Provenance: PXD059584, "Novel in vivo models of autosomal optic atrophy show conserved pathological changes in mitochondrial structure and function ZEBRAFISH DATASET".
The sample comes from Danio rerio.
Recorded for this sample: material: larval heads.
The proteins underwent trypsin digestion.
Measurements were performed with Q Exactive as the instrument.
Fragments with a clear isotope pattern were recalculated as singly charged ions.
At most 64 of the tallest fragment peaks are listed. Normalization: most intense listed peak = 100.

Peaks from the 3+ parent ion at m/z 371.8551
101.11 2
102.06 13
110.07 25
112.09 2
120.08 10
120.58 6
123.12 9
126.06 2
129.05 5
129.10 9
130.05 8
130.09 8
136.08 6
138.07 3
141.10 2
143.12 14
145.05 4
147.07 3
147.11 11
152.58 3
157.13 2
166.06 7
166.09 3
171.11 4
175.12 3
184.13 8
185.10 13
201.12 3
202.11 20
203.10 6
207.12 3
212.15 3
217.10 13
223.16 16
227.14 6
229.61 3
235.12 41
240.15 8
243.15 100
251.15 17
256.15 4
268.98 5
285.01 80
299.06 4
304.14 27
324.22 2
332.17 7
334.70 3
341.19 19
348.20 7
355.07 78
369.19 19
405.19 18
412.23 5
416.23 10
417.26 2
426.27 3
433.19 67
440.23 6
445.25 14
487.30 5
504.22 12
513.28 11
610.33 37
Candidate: RM[+15.9949]EAPPHIF, 0.98
Molecular formula: C50H76N14O13S | Calculated mass: 1112.5437 Da | Precursor mass error: -0.2 ppm | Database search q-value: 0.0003 | Specificity: one end was not made by the enzyme | Order not fixed by the main ion series: R1-M2, H7-I8
Ion assignments: 166.09 y1, 416.23 y3, 513.28 y4, 610.33 y5, 341.19 y6^2, 304.14 b2, 152.58 b2^2, 433.19 b3, 217.10 b3^2, 504.22 b4, 240.15 b2-64, 369.19 b3-64, 440.23 b4-64, 405.19 a3, 332.17 internal PPH, 348.20 internal PHI, 445.25 internal PPHI, 102.06 E immonium, 110.07 H immonium, 112.09 R-17 immonium, 120.08 F immonium